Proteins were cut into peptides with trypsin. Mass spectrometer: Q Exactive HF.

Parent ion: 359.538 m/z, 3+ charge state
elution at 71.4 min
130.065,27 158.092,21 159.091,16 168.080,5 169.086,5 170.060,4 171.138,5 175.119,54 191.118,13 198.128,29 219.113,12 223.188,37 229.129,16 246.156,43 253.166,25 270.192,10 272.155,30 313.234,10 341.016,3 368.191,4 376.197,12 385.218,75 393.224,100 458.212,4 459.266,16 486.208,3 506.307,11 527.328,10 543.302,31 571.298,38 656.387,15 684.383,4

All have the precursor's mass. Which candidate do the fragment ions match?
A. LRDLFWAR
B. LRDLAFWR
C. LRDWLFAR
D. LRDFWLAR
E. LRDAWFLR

Answer: C

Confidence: 0.99
Matched peaks:
175.119	y1
246.156	y2
393.224	y3
506.307	y4
270.192	b2
385.218	b3
571.298	b4
684.383	b5
158.092	y1-NH3
229.129	y2-NH3
376.197	y3-NH3
253.166	b2-NH3
368.191	b3-NH3
543.302	a4
656.387	a5
191.118	int. FA-CO
219.113	int. FA
458.212	int. RDW
159.091	imm W